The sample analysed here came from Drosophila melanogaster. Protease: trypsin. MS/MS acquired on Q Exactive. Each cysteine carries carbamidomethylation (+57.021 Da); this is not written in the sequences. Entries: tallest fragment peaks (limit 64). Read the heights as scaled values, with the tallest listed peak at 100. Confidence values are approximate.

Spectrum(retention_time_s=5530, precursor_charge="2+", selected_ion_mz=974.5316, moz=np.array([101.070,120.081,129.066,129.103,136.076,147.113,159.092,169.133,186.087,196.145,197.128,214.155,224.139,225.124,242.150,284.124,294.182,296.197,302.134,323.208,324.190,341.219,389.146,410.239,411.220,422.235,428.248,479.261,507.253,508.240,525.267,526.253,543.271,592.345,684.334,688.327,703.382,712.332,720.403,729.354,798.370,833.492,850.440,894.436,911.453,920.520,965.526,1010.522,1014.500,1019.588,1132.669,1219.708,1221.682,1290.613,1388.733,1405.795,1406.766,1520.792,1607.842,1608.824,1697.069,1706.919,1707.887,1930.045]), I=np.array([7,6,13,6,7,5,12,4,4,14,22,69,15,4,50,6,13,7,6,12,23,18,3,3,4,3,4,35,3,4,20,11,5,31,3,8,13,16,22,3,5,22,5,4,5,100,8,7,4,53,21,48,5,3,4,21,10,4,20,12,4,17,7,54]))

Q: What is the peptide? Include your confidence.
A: QIVSDWSLVSLQLGQFK - 99%

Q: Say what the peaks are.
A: 920.520 [y8], 214.155 [a2], 1019.588 [y9], 242.150 [b2], 1219.708 [y11], 479.261 [y4], 592.345 [y5], 324.190 [b3-NH3], 833.492 [y7], 720.403 [y6], 1405.795 [y12], 1132.669 [y10], 525.267 [b5-H2O], 1607.842 [y14], 341.219 [b3], 1706.919 [y15], 712.332 [b6-NH3], 224.139 [b2-H2O], 294.182 [y2], 703.382 [y12²⁺], 159.092 [imm. W], 323.208 [b3-H2O], 526.253 [b5-NH3], 965.526 [precursor-H2O²⁺], 1010.522 [b9-H2O], 101.070 [a1], 284.124 [internal-VSD-H2O], 302.134 [internal-VSD], 129.103 [y1-H2O], 120.081 [imm. F], 911.453 [b8-H2O], 543.271 [b5], 798.370 [b7-H2O], 147.113 [y1], 428.248 [b4], 225.124 [b2-NH3], 1520.792 [y13], 186.087 [internal-GQ], 1388.733 [y12-NH3], 411.220 [b4-NH3], 729.354 [b6], 422.235 [y3], 410.239 [b4-H2O], 389.146 [internal-SDW]

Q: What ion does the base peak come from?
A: m/z 920.520 is labelled y8, which refers to the last 8 residues (SLQLGQFK), charge 1+.

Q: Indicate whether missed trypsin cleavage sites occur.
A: No.

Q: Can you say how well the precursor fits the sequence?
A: Against the calculated m/z of 974.5306, the error is +1.1 ppm.